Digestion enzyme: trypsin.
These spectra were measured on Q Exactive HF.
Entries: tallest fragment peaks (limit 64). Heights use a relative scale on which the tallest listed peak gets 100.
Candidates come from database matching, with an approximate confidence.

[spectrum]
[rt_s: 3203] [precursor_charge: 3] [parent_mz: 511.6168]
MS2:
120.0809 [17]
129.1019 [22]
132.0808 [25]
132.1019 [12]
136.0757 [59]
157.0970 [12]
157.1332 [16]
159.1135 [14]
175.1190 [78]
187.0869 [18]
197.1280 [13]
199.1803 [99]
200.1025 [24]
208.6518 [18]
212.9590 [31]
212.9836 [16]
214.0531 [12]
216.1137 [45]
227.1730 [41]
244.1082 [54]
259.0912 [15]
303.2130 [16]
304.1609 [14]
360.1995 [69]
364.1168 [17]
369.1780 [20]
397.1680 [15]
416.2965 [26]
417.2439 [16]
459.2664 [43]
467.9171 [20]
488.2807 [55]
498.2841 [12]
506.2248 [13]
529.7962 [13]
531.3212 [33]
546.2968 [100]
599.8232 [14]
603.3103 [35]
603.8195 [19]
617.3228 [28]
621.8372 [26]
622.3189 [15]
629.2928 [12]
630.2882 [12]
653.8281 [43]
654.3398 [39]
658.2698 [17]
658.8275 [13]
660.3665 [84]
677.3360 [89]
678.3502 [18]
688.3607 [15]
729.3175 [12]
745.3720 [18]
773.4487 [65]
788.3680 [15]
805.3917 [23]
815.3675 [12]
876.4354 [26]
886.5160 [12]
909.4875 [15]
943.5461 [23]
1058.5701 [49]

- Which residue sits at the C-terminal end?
  Residue: arginine (R).

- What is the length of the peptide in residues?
  13 residues.

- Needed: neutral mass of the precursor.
  The calculation (m/z − 1.00728) × 3 returns 1531.829 Da.

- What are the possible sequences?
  {"ILTM[Oxidation]DGLIEDIKR": "secure, 99%"}

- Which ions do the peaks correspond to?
  - 175.1190: y1+
- 199.1803: a2+
- 208.6518: y3++
- 227.1730: b2+
- 303.2130: y2+
- 364.1168: int. TM[Oxidation]D
- 416.2965: y3+
- 529.7962: y9++
- 531.3212: y4+
- 603.3103: y10++
- 621.8372: y11-CH4SO++
- 629.2928: b6-H2O+
- 653.8281: y11++
- 660.3665: y5+
- 773.4487: y6+
- 943.5461: y8+
- 1058.5701: y9+
Further peaks fit a co-eluting peptide: GWEEGVAQMSVGQR/3 at m/z 511.91, with b2+ 244.1082, y3+ 360.1995, y4+ 459.2664, y5+ 546.2968, y6+ 677.3360, b7+ 729.3175, y7+ 805.3917, y8+ 876.4354